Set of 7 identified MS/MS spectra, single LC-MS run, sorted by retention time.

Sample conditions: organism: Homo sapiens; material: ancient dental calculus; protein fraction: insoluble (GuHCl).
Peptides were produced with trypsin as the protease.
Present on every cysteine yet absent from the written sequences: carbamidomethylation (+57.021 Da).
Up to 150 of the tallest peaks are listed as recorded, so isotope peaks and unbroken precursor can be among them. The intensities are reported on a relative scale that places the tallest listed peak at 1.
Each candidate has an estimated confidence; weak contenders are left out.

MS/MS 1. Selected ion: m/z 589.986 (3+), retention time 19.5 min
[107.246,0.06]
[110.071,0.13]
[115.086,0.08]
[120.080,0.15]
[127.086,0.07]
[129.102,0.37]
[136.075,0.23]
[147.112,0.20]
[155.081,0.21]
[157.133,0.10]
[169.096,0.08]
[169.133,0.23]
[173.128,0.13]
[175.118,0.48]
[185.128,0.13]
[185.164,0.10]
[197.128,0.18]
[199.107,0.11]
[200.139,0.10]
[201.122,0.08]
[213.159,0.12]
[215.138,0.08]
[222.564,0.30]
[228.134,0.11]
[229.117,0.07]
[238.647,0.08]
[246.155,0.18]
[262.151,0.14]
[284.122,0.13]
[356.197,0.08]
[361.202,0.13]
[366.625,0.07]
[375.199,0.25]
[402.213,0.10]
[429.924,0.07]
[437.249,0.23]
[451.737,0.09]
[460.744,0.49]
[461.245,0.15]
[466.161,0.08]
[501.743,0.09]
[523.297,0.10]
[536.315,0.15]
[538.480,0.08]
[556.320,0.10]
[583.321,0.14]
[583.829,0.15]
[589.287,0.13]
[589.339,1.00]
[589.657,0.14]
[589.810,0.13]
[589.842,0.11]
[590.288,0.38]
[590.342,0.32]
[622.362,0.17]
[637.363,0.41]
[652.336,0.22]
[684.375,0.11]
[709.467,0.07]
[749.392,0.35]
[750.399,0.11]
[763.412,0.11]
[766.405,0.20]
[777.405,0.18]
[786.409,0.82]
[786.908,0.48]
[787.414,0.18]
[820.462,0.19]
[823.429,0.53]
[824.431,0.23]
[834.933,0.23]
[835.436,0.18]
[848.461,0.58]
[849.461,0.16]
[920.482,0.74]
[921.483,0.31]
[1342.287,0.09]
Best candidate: VPPRTAPEPGETVYVR (0.99)
Elemental formula: C79H126N22O24
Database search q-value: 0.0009
Measured neutral mass: 1766.936 Da
Peak labels:
m/z 127.086: int(PG-CO)
m/z 136.075: imm(Y)
m/z 155.081: int(PG)
m/z 169.096: int(AP)
m/z 169.133: a2
m/z 173.128: int(TV-CO)
m/z 175.118: y1
m/z 197.128: b2
m/z 201.122: int(TV)
m/z 284.122: int(EPG)
m/z 437.249: y3
m/z 451.737: y8-H2O²⁺
m/z 460.744: y8²⁺
m/z 461.245: y8²⁺ M+1
m/z 523.297: int(PPRTA)
m/z 536.315: y4
m/z 622.362: b6
m/z 637.363: y5
m/z 652.336: int(PRTAPE)
m/z 766.405: y6
m/z 777.405: y14-H2O²⁺
m/z 786.409: y14²⁺
m/z 786.908: y14²⁺ M+1
m/z 787.414: y14²⁺ M+2
m/z 820.462: a8
m/z 823.429: y7
m/z 824.431: y7 M+1
m/z 834.933: y15²⁺
m/z 835.436: y15²⁺ M+1
m/z 848.461: b8
m/z 849.461: b8 M+1
m/z 920.482: y8
m/z 921.483: y8 M+1

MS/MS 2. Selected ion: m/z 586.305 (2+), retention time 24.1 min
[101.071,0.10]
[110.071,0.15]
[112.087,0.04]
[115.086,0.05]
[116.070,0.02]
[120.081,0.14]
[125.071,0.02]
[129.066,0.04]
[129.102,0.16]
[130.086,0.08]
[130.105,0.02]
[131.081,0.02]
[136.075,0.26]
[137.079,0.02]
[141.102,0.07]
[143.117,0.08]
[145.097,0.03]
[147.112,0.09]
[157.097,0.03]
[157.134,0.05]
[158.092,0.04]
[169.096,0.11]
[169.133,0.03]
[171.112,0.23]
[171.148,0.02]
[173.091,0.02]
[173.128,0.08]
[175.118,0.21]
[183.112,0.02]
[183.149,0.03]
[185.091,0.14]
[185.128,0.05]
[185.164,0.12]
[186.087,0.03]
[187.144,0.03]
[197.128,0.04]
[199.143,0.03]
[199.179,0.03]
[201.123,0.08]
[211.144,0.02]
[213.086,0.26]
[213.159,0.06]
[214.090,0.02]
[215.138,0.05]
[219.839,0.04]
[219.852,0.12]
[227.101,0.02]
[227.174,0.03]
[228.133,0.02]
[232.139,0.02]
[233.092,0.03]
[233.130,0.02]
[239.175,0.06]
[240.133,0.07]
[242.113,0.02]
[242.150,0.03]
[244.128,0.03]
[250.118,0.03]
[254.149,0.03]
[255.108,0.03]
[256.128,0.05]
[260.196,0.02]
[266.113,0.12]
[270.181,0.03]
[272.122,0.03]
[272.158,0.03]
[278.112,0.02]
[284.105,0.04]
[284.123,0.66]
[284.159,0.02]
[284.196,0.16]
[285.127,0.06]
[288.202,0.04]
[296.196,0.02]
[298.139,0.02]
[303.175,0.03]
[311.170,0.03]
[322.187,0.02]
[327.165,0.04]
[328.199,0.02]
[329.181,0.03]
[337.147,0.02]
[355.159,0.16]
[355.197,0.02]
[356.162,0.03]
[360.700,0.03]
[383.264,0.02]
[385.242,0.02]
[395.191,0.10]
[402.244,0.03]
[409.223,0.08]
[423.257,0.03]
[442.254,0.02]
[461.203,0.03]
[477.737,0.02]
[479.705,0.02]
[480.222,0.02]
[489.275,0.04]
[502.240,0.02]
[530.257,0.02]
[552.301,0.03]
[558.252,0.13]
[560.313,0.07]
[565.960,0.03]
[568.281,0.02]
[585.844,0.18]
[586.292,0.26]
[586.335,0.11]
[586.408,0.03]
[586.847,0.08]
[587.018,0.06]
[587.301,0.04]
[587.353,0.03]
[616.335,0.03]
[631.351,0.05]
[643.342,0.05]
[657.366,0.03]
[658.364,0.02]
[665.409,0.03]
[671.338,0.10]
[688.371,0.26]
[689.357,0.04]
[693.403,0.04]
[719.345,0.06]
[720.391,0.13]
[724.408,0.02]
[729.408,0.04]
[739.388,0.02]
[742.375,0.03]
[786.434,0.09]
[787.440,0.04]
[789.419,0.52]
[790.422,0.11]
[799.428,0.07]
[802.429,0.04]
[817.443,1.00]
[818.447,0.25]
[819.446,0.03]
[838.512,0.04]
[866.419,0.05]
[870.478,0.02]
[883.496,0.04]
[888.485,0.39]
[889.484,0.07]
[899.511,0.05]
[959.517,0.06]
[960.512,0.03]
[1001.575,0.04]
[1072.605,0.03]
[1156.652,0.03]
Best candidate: DPAAPPAEYIK (0.99)
Elemental formula: C54H82N12O17
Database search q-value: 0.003
Measured neutral mass: 1170.595 Da
Peak labels:
m/z 129.102: y1-H2O
m/z 130.086: y1-NH3
m/z 130.105: y1-H2O M+1
m/z 136.075: imm(Y)
m/z 137.079: imm(Y) M+1
m/z 141.102: int(PA-CO)
m/z 147.112: y1
m/z 169.096: int(PA)
m/z 185.091: a2
m/z 213.086: b2
m/z 214.090: b2 M+1
m/z 240.133: int(PAA)
m/z 256.128: a3
m/z 260.196: y2
m/z 266.113: b3-H2O
m/z 284.123: b3
m/z 285.127: b3 M+1
m/z 298.139: int(PAE)
m/z 327.165: a4
m/z 337.147: b4-H2O
m/z 355.159: b4
m/z 356.162: b4 M+1
m/z 360.700: y6²⁺
m/z 395.191: int(PPAE)
m/z 409.223: y7²⁺
m/z 423.257: y3
m/z 461.203: int(PAEY)
m/z 552.301: y4
m/z 558.252: int(PPAEY)
m/z 671.338: int(PPAEYI)
m/z 720.391: y6
m/z 799.428: y7-H2O
m/z 817.443: y7
m/z 818.447: y7 M+1
m/z 819.446: y7 M+2
m/z 888.485: y8
m/z 889.484: y8 M+1
m/z 959.517: y9
m/z 960.512: y9 M+1

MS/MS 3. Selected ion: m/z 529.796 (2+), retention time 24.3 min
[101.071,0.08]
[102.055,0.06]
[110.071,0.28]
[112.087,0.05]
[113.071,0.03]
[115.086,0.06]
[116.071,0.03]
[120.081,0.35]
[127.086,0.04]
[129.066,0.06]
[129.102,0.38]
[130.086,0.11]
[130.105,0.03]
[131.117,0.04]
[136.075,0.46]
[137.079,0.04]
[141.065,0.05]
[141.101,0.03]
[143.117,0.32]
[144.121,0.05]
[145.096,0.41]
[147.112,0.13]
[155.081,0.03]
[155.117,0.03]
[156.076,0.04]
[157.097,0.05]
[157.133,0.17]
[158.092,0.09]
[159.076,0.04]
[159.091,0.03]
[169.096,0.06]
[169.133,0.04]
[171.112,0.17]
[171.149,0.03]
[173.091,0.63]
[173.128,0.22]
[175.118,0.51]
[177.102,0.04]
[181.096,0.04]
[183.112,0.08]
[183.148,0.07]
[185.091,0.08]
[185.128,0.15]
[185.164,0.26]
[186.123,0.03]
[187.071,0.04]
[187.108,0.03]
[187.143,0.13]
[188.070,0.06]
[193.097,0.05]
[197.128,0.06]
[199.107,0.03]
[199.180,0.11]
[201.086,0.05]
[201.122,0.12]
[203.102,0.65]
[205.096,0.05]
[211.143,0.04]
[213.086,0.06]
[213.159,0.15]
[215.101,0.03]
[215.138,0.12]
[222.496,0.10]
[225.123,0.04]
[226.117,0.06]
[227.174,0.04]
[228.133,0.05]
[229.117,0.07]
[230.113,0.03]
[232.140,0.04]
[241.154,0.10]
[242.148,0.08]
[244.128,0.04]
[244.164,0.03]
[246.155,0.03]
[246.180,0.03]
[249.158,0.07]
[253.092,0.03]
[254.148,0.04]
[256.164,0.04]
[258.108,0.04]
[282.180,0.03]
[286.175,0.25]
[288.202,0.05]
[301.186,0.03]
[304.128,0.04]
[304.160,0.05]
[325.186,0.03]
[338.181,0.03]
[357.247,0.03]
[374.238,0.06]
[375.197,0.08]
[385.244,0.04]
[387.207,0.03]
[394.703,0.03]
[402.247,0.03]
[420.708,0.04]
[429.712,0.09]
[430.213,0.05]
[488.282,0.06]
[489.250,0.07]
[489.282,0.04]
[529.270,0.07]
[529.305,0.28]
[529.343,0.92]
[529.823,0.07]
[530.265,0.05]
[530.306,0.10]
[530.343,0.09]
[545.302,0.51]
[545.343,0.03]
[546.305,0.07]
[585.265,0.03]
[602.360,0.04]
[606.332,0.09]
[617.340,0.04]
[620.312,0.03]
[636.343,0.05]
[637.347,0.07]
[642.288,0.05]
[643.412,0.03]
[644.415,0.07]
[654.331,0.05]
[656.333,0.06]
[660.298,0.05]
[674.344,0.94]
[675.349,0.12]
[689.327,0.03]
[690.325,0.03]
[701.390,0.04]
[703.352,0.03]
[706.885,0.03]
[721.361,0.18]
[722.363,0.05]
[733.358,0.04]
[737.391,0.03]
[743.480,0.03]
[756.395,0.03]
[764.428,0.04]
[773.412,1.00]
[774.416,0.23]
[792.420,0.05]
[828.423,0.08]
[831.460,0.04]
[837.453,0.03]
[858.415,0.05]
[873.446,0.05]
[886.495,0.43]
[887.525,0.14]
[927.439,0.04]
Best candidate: TAIVEGLAER (0.99)
Elemental formula: C45H79N13O16
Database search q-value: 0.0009
Measured neutral mass: 1057.577 Da
Peak labels:
m/z 102.055: imm(E)
m/z 112.087: imm(R-NH3)
m/z 145.096: a2
m/z 155.081: b2-H2O
m/z 158.092: y1-NH3
m/z 173.091: b2
m/z 175.118: y1
m/z 242.148: int(GLA)
m/z 286.175: b3
m/z 304.160: y2
m/z 357.247: a4
m/z 375.197: y3
m/z 385.244: b4
m/z 387.207: y7²⁺
m/z 488.282: y4
m/z 545.302: y5
m/z 546.305: y5 M+1
m/z 656.333: y6-H2O
m/z 674.344: y6
m/z 675.349: y6 M+1
m/z 773.412: y7
m/z 774.416: y7 M+1
m/z 886.495: y8

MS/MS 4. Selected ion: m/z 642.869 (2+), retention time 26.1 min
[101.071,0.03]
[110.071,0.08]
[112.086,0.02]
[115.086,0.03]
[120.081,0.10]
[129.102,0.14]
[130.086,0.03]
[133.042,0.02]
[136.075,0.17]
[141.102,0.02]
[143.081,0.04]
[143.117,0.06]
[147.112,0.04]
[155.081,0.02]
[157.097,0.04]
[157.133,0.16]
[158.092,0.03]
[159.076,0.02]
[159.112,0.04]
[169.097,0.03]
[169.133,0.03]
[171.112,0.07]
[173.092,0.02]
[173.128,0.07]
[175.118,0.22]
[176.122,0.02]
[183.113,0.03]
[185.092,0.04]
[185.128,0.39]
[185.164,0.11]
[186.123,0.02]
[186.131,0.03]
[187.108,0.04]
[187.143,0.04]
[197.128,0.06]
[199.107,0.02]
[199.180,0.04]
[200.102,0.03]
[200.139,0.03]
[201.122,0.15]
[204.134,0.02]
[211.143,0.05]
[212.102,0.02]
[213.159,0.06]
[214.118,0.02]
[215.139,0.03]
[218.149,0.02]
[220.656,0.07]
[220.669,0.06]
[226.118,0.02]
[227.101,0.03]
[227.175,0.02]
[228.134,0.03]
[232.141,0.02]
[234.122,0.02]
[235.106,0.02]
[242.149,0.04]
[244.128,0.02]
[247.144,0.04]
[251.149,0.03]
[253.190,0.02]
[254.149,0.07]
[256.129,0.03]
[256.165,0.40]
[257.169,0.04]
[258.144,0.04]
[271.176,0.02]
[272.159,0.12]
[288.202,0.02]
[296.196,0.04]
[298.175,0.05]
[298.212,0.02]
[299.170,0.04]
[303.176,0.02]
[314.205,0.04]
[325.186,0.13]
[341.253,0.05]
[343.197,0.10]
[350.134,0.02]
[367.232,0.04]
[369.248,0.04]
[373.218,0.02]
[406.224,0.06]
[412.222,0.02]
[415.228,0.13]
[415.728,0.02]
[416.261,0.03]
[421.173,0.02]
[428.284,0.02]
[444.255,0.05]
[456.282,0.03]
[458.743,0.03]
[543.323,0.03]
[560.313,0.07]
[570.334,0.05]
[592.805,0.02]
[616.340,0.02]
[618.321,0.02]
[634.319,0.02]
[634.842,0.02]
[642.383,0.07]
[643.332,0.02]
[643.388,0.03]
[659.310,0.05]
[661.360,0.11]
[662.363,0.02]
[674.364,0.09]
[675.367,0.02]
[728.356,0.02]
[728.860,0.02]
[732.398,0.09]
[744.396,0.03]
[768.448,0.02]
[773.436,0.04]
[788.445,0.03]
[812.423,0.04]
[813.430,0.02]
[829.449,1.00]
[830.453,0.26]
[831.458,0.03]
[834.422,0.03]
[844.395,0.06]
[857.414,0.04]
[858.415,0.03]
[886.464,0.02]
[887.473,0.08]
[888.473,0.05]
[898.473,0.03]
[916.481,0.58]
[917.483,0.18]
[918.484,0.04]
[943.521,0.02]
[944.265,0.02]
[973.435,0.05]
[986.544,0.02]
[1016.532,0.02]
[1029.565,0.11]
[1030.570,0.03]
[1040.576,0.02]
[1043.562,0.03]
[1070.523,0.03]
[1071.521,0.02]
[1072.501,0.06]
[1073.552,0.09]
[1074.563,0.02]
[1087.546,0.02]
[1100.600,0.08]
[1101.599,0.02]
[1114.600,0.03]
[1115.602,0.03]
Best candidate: LAALSPATGSGALR (0.99)
Elemental formula: C55H97N17O18
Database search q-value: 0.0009
Measured neutral mass: 1283.723 Da
Peak labels:
m/z 112.086: imm(R-NH3)
m/z 115.086: int(AA-CO)
m/z 141.102: int(PA-CO)
m/z 143.081: int(AA)
m/z 155.081: int(AT-H2O)
m/z 157.097: int(SP-CO)
m/z 157.133: a2
m/z 158.092: y1-NH3
m/z 159.076: int(TG)
m/z 169.097: int(PA)
m/z 173.092: int(AT)
m/z 173.128: int(LS-CO)
m/z 175.118: y1
m/z 176.122: y1 M+1
m/z 183.113: int(LS-H2O)
m/z 185.092: int(SP)
m/z 185.128: b2
m/z 186.131: b2 M+1
m/z 201.122: int(LS)
m/z 242.149: int(GAL)
m/z 254.149: int(ALS-H2O)
m/z 256.129: int(SPA)
m/z 256.165: b3
m/z 257.169: b3 M+1
m/z 271.176: y2-NH3
m/z 272.159: int(ALS)
m/z 288.202: y2
m/z 298.175: int(LSP)
m/z 341.253: a4
m/z 343.197: int(AALS)
m/z 369.248: b4
m/z 406.224: y9-H2O²⁺
m/z 415.228: y9²⁺
m/z 415.728: y9²⁺ M+1
m/z 416.261: y4
m/z 428.284: a5
m/z 456.282: b5
m/z 458.743: y10²⁺
m/z 560.313: y6
m/z 661.360: y7
m/z 662.363: y7 M+1
m/z 732.398: y8
m/z 812.423: y9-NH3
m/z 813.430: y9-NH3 M+1
m/z 829.449: y9
m/z 830.453: y9 M+1
m/z 831.458: y9 M+2
m/z 898.473: y10-H2O
m/z 916.481: y10
m/z 917.483: y10 M+1
m/z 918.484: y10 M+2
m/z 1029.565: y11
m/z 1030.570: y11 M+1
m/z 1100.600: y12
m/z 1101.599: y12 M+1

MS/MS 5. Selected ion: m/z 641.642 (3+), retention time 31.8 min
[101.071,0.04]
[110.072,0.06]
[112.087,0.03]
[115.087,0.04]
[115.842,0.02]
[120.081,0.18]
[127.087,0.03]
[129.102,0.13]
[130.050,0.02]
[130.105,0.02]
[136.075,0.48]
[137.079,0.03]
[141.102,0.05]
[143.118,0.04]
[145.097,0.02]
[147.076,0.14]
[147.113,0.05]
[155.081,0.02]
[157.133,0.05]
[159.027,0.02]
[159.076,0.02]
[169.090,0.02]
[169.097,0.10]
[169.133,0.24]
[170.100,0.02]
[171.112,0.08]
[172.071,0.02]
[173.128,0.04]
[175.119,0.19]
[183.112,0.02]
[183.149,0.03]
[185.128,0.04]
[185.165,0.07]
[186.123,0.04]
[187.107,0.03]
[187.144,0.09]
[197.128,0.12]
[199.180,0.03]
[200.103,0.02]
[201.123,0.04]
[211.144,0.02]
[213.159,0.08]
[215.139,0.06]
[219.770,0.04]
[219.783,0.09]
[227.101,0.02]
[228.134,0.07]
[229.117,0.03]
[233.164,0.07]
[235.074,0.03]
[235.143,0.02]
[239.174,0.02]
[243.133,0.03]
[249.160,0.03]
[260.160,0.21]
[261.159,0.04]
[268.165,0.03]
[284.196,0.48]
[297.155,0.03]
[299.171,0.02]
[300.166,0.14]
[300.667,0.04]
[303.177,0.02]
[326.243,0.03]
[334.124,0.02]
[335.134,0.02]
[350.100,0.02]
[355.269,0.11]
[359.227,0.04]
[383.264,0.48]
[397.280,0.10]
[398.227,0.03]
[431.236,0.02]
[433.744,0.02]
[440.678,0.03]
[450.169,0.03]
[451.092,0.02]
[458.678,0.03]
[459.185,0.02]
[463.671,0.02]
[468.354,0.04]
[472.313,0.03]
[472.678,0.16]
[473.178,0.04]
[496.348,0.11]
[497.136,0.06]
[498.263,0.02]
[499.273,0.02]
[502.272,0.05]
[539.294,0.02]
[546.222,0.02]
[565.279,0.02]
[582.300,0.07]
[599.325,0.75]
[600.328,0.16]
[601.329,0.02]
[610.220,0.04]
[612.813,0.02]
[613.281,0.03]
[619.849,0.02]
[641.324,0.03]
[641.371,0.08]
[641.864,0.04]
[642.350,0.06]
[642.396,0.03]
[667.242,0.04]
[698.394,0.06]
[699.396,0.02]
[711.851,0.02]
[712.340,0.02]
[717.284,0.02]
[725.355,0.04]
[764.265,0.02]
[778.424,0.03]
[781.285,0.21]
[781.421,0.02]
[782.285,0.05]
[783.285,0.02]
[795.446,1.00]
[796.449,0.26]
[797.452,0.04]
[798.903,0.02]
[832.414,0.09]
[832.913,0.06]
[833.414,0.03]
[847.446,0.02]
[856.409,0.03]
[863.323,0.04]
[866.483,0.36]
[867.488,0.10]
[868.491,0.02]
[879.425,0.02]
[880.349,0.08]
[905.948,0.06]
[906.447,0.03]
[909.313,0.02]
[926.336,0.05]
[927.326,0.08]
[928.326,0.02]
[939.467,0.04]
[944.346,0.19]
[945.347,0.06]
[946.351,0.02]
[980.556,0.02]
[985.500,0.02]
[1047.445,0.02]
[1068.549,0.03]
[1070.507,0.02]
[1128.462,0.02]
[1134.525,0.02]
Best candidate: M(+15.99)SDM(+15.99)LGNYIAPVPAQQR (0.99)
Elemental formula: C81H131N23O27S2
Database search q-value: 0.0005
Measured neutral mass: 1921.904 Da
Peak labels:
m/z 101.071: imm(Q)
m/z 112.087: imm(R-NH3)
m/z 136.075: imm(Y)
m/z 137.079: imm(Y) M+1
m/z 141.102: int(AP-CO)
m/z 143.118: int(LG-CO)
m/z 157.133: int(IA-CO)
m/z 169.097: int(AP)
m/z 169.133: int(PV-CO)
m/z 170.100: int(AP) M+1
m/z 171.112: int(LG)
m/z 172.071: int(GN)
m/z 175.119: y1
m/z 185.128: int(IA)
m/z 197.128: int(PV)
m/z 200.103: int(AQ)
m/z 235.074: b2
m/z 268.165: int(APV)
m/z 297.155: int(PAQ)
m/z 300.166: y5²⁺
m/z 300.667: y5²⁺ M+1
m/z 303.177: y2
m/z 335.134: int(GNY)
m/z 350.100: b3
m/z 398.227: y7²⁺
m/z 431.236: y3
m/z 433.744: y8²⁺
m/z 497.136: b4
m/z 502.272: y4
m/z 546.222: b5-CH4SO
m/z 582.300: y5-NH3
m/z 599.325: y5
m/z 600.328: y5 M+1
m/z 601.329: y5 M+2
m/z 610.220: b5
m/z 667.242: b6
m/z 698.394: y6
m/z 699.396: y6 M+1
m/z 717.284: b7-CH4SO
m/z 764.265: b7-NH3
m/z 778.424: y7-NH3
m/z 781.285: b7
m/z 782.285: b7 M+1
m/z 783.285: b7 M+2
m/z 795.446: y7
m/z 796.449: y7 M+1
m/z 797.452: y7 M+2
m/z 866.483: y8
m/z 867.488: y8 M+1
m/z 868.491: y8 M+2
m/z 880.349: b8-CH4SO
m/z 926.336: b8-H2O
m/z 927.326: b8-NH3
m/z 928.326: b8-NH3 M+1
m/z 944.346: b8
m/z 945.347: b8 M+1
m/z 946.351: b8 M+2
m/z 1128.462: b10

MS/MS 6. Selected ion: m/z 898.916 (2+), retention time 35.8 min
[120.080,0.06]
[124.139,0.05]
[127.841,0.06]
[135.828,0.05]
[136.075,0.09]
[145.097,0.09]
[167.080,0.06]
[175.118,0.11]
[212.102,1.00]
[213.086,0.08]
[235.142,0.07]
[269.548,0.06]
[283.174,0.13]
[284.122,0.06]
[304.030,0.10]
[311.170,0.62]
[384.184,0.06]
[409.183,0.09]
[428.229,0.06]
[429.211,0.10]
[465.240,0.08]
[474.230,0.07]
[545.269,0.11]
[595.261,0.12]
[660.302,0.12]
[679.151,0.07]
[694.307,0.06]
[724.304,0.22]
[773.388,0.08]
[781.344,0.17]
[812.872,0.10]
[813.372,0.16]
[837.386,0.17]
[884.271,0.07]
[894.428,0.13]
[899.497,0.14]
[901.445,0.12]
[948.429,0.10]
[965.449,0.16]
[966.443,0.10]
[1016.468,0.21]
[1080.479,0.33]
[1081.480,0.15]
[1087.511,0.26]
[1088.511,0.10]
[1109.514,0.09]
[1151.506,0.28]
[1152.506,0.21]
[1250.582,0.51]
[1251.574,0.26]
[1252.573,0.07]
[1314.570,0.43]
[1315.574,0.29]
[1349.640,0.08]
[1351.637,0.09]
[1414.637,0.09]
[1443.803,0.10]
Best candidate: ATPNVYADQIEWM(+15.99)SR (0.99)
Elemental formula: C78H117N21O26S
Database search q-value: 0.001
Measured neutral mass: 1795.817 Da
Peak labels:
m/z 136.075: imm(Y)
m/z 145.097: a2
m/z 175.118: y1
m/z 311.170: int(PNV)
m/z 384.184: b4
m/z 409.183: y3
m/z 429.211: int(IEW)
m/z 465.240: b5-H2O
m/z 474.230: int(PNVY)
m/z 545.269: int(PNVYA)
m/z 595.261: y4
m/z 660.302: y5-CH4SO
m/z 724.304: y5
m/z 773.388: y6-CH4SO
m/z 812.872: y13²⁺
m/z 813.372: y13²⁺ M+1
m/z 837.386: y6
m/z 901.445: y7-CH4SO
m/z 965.449: y7
m/z 966.443: y7 M+1
m/z 1016.468: y8-CH4SO
m/z 1080.479: y8
m/z 1081.480: y8 M+1
m/z 1087.511: y9-CH4SO
m/z 1088.511: y9-CH4SO M+1
m/z 1151.506: y9
m/z 1152.506: y9 M+1
m/z 1314.570: y10
m/z 1315.574: y10 M+1
m/z 1349.640: y11-CH4SO

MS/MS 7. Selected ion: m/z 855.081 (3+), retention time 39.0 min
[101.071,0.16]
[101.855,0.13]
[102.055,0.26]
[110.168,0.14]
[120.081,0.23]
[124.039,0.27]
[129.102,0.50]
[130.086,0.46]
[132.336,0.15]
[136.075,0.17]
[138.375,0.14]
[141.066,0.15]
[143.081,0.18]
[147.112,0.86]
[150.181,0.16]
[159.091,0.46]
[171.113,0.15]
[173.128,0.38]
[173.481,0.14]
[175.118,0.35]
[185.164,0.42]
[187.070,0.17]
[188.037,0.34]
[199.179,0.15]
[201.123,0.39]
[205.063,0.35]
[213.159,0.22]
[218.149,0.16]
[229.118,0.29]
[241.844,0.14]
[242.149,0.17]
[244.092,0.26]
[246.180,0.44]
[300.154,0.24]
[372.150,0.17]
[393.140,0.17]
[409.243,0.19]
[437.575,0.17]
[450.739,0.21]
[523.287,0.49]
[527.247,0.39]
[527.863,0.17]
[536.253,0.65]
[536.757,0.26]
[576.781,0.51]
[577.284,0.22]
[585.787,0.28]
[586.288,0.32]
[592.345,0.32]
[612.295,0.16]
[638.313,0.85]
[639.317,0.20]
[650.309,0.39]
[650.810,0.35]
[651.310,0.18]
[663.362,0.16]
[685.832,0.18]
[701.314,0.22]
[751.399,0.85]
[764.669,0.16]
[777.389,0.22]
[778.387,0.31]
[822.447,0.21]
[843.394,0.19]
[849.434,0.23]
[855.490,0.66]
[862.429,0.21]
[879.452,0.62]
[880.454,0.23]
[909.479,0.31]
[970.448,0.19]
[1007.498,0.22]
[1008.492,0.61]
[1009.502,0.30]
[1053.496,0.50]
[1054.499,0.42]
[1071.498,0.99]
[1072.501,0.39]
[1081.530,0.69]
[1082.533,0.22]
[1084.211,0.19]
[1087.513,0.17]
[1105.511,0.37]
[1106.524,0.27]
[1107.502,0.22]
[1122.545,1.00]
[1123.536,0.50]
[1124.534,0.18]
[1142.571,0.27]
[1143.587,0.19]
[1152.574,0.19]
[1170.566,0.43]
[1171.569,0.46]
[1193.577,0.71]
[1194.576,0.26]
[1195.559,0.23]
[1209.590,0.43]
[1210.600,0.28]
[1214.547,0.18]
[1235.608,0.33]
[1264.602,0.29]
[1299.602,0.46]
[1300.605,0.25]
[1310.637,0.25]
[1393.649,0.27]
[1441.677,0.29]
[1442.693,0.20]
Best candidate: GM(+15.99)WGPRPTATVEAANEQLDNYVK (0.99)
Elemental formula: C111H171N31O37S
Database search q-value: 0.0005
Measured neutral mass: 2562.221 Da
Peak labels:
m/z 101.071: imm(Q)
m/z 102.055: imm(E)
m/z 129.102: y1-H2O
m/z 130.086: y1-NH3
m/z 136.075: imm(Y)
m/z 141.066: b2-CH4SO
m/z 143.081: int(AA)
m/z 147.112: y1
m/z 159.091: imm(W)
m/z 173.128: int(TV-CO)
m/z 201.123: int(TV)
m/z 205.063: b2
m/z 229.118: int(VE)
m/z 242.149: int(QL)
m/z 244.092: int(NE)
m/z 246.180: y2
m/z 300.154: int(VEA)
m/z 372.150: int(NEQ)
m/z 393.140: int(DNY)
m/z 409.243: y3
m/z 523.287: y4
m/z 527.247: b10-H2O²⁺
m/z 536.253: b10²⁺
m/z 536.757: b10²⁺ M+1
m/z 576.781: b11-H2O²⁺
m/z 577.284: b11-H2O²⁺ M+1
m/z 585.787: b11²⁺
m/z 586.288: b11²⁺ M+1
m/z 638.313: y5
m/z 639.317: y5 M+1
m/z 650.309: b12²⁺
m/z 650.810: b12²⁺ M+1
m/z 651.310: b12²⁺ M+2
m/z 685.832: b13²⁺
m/z 701.314: b6
m/z 751.399: y6
m/z 862.429: y7-NH3
m/z 879.452: y7
m/z 880.454: y7 M+1
m/z 970.448: b9
m/z 1007.498: b10-CH4SO
m/z 1008.492: y8
m/z 1009.502: y8 M+1
m/z 1053.496: b10-H2O
m/z 1054.499: b10-H2O M+1
m/z 1071.498: b10
m/z 1072.501: b10 M+1
m/z 1105.511: y9-NH3
m/z 1106.524: y9-NH3 M+1
m/z 1122.545: y9
m/z 1142.571: a11
m/z 1152.574: b11-H2O
m/z 1170.566: b11
m/z 1171.569: y21-NH3²⁺
m/z 1193.577: y10
m/z 1194.576: y10 M+1
m/z 1235.608: b12-CH4SO
m/z 1264.602: y11
m/z 1299.602: b12
m/z 1300.605: b12 M+1
m/z 1393.649: y12
m/z 1441.677: b14
Probable second peptide in the scan: LVNATGAGDSMVAGFVAK, charge 2, m/z 854.44; its peaks: b2 213.159, y2 218.149, y6 592.345, y8 822.447, y9 909.479, y11 1081.530, y13 1209.590, y14 1310.637